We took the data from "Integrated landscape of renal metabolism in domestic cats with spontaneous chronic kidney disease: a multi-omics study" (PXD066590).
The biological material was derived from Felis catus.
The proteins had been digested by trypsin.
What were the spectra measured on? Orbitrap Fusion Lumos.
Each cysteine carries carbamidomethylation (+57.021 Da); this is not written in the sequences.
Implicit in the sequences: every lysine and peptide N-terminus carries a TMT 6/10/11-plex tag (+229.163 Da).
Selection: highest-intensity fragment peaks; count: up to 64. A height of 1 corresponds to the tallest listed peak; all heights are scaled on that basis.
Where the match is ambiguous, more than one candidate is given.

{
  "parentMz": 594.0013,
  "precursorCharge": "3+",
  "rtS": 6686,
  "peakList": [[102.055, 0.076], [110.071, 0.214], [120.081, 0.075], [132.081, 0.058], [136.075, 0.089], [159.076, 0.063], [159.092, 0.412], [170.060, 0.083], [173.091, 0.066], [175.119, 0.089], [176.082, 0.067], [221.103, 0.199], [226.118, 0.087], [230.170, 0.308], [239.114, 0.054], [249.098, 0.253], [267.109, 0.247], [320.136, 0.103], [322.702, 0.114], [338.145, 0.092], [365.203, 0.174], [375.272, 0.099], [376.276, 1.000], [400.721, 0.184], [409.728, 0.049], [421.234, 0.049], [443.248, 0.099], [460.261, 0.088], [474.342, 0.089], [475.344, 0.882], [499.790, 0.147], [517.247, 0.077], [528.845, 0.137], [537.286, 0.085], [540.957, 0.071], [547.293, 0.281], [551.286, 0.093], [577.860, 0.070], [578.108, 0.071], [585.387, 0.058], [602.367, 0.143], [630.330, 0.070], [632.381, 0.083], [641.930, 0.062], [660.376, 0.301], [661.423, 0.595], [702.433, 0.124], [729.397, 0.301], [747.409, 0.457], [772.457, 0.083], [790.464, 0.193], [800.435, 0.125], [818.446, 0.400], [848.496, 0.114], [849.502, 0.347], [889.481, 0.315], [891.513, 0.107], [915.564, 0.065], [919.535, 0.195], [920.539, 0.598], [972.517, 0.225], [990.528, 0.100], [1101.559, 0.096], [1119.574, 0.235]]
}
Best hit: TESISAATEWVK (0.99)
Chemical formula: C74[13C]8H132N16[15N]2O25; Calculated mass: 1778.9820 Da; Mass error: +0.0 ppm; Share of listed intensity explained: 58%; Backbone bonds with an ion: 10 of 11; Residues the ladder does not order: T1-E2
Assignments:
- imm(E), 102.055
- internal-SA, 159.076
- imm(W), 159.092
- internal-AT, 173.091
- intact tag, 230.170
- y3-NH3^2, 322.702
- y1, 376.276
- b2, 460.261
- y2, 475.344
- b3, 547.293
- a4, 632.381
- b4, 660.376
- y3, 661.423
- b5-H2O, 729.397
- b5, 747.409
- y4-H2O, 772.457
- y4, 790.464
- b6-H2O, 800.435
- b6, 818.446
- b7, 889.481
- y5, 891.513
- b8-H2O, 972.517
- b8, 990.528
- b9-H2O, 1101.559
- b9, 1119.574